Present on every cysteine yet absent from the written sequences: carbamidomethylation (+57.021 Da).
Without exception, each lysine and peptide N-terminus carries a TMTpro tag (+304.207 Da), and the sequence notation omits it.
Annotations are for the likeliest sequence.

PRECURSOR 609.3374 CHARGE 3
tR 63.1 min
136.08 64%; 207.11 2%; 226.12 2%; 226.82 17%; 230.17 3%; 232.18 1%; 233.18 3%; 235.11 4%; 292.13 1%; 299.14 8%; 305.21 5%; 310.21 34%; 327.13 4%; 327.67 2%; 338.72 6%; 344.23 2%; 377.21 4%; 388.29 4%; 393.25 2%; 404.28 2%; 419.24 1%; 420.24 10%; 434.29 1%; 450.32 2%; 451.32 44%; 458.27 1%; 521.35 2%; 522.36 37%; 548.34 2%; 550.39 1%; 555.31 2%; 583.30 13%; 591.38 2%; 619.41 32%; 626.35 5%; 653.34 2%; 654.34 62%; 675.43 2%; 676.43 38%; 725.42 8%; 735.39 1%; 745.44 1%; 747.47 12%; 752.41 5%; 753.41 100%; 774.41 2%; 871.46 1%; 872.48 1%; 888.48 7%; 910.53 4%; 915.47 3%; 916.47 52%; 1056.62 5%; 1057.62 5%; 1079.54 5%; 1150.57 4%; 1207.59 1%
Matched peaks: [(451.32, "y1+ +K"), (522.36, "y2+ +A"), (619.41, "y3+ +P"), (310.21, "y3++"), (676.43, "y4+ +G"), (338.72, "y4++"), (747.47, "y5+ +A"), (910.53, "y6+ +Y"), (420.24, "b1+ +D"), (583.30, "b2+ +Y"), (654.34, "b3+ +A"), (753.41, "b4+ +V"), (916.47, "b5+ +Y"), (1079.54, "b6+ +Y"), (1150.57, "b7+ +A"), (1207.59, "b8+ +G"), (434.29, "y1-NH3+"), (735.39, "b4-H2O+"), (555.31, "a2+"), (626.35, "a3+"), (725.42, "a4+"), (888.48, "a5+"), (207.11, "YA-CO internal"), (226.12, "AGP internal"), (235.11, "YA internal"), (292.13, "YAG internal"), (299.14, "YY-CO internal"), (327.13, "YY internal"), (136.08, "imm. Y"), (305.21, "intact tag")]
Match: DYAVYYAGPAK (confidence 0.99)
Modified residues: only the fixed ones; Molecular formula: C74[13C]14H130N14[15N]4O23; Monoisotopic mass: 1824.9907 Da; Matched intensity: 88%; Organism: Bdellovibrio bacteriovorus; Precursor neutral mass: 1824.990 Da; Residues whose order the peaks leave open: none

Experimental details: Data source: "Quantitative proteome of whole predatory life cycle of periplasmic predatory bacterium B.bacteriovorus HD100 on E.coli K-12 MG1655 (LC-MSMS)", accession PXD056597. The sample is from Bdellovibrio bacteriovorus HD100. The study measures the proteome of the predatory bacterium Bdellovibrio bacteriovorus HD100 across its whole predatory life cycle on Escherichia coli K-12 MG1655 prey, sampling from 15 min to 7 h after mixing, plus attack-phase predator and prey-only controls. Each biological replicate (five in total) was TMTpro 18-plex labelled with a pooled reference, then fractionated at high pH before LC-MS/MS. Recorded for this sample: strain: HD100 and K-12 MG1655; material: cell pellet; genotype: wild type; medium: Ca/HEPES buffer. The enzyme used for digestion was trypsin. Note that the instrument was Orbitrap Fusion Lumos.